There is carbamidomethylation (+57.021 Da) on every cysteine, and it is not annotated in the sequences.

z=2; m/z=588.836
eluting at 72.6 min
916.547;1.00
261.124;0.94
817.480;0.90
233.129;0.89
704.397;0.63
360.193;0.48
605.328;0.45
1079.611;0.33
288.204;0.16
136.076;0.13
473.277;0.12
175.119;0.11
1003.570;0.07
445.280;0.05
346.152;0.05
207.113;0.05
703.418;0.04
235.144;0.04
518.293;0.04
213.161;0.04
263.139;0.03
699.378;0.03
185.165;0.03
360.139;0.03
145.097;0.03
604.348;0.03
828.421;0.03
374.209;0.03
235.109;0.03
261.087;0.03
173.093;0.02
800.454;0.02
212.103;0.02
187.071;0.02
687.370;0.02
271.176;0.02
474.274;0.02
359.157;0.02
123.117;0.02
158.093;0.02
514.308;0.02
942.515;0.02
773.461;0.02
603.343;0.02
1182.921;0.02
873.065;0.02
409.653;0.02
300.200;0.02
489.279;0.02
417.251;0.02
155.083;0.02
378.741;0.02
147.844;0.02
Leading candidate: PYVLVSTEIR, high, 99%
Calculated monoisotopic mass: 1175.6550 Da
Share of listed intensity explained: 89%
Bond coverage: 9 of 9
Protein match: GTP cyclohydrolase 1 feedback regulatory protein (RvY_13931-1, A0A1D1VPK8)
Protein positions: 2-11
Protein's organism: Ramazzottius varieornatus
Precursor neutral mass: 1175.657 Da
Marked peaks: 136.076: imm Y; 158.093: y1-NH3; 175.119: y1; 185.165: int VL-CO; 213.161: int VL; 233.129: a2; 235.144: int YV-CO; 261.124: b2; 263.139: int YV; 271.176: y2-NH3; 288.204: y2; 360.193: b3; 417.251: y3; 445.280: a4; 473.277: b4; 518.293: y4; 605.328: y5; 687.370: y6-NH3; 704.397: y6; 800.454: y7-NH3; 817.480: y7; 916.547: y8; 1079.611: y9

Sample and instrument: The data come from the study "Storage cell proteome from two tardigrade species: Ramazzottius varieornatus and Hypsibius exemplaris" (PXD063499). Organisms in this study: Ramazzottius varieornatus and Hypsibius exemplaris. Digestion was done with trypsin. Instrument = Orbitrap Exploris 480; fragmentation = HCD.